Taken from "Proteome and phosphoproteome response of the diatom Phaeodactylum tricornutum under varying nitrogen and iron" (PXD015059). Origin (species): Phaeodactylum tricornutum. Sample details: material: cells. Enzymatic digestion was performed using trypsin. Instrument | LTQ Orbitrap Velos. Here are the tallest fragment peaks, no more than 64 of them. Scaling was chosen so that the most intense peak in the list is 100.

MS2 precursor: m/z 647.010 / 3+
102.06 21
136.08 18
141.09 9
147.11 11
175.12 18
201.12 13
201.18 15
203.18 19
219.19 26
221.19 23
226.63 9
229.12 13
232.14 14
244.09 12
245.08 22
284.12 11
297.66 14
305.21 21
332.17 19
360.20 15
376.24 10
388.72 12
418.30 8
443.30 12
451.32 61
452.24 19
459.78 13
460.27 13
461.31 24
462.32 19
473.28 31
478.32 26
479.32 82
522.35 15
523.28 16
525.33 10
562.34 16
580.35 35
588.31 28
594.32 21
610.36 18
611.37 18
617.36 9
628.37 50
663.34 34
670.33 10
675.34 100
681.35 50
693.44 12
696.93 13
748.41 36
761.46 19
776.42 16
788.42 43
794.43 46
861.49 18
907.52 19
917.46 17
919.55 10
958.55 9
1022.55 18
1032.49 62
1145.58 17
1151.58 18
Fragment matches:
m/z 175.12: y(1) +R
m/z 232.14: y(2) +G
m/z 360.20: y(3) +Q
m/z 473.28: y(4) +L
m/z 588.31: y(5) +D
m/z 675.34: y(6) +S
m/z 788.42: y(7) +L
m/z 917.46: y(8) +E
m/z 1032.49: y(9) +D
m/z 1145.58: y(10) +L
m/z 452.24: b(1) +[+304.2054]-M[+15.9949]
m/z 523.28: b(2) +A
m/z 594.32: b(3) +A
m/z 681.35: b(4) +S
m/z 794.43: b(5) +L
m/z 907.52: b(6) +L
m/z 1022.55: b(7) +D
m/z 1151.58: b(8) +E
m/z 663.34: b(4)-H2O
m/z 776.42: b(5)-H2O
m/z 958.55: b(7)-CH4SO
m/z 201.12: int(SL)
m/z 229.12: int(LD)
m/z 245.08: int(DE)
m/z 102.06: Imm-E
m/z 305.21: intact tag
Peptide matches:
- [+304.2054]-M[+15.9949]AASLLDELSDLQGR 0.99
Elemental formula: C74[13C]7H139N22[15N]O29S; Matched intensity: 48%; Bond coverage: 14 of 14; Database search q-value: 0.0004; Protein match: Transcription elongation factor SPT5 (PHATRDRAFT_47388, B7G376); Residues: 452-466; Observed mass: 1938.008 Da